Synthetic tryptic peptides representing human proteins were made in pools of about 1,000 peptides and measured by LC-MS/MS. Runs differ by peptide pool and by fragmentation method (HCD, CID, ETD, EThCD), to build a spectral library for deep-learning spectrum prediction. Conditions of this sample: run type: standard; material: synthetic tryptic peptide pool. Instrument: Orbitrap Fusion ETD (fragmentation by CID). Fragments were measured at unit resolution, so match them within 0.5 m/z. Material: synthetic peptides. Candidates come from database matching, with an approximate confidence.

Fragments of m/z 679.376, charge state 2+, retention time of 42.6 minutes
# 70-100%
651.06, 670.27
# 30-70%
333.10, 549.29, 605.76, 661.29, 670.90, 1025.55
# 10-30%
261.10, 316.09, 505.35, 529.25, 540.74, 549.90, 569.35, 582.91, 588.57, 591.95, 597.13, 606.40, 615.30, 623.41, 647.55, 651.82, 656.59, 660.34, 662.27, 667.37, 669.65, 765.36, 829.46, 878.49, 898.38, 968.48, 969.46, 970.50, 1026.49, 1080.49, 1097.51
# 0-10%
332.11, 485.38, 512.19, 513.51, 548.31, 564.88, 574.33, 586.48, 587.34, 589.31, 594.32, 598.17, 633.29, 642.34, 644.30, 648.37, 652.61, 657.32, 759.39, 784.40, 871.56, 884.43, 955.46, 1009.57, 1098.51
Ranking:
  QGFPVGKGLAAALE - 0.99
Modified residues: none; Share of listed intensity explained: 39%; Cleavages seen: 10 of 13; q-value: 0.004; Precursor neutral mass: 1356.737 Da; Residues the ladder does not order: G2-F3, P4-V5, G6-K7
Interpreted peaks:
261.10,y2
332.11,y3
587.34,y6
644.30,y7
829.46,y9
1025.55,y11
513.51,y11++
615.30,y13++
333.10,b3
529.25,b5
884.43,b9
955.46,b10
1097.51,b12
549.29,b12++
605.76,b13++
316.09,b3-NH3
512.19,b5-NH3
1009.57,b11-NH3
1080.49,b12-NH3
569.35,y6-H2O or b6-NH3
670.27,precursor-H2O++
1098.51,b12 isotope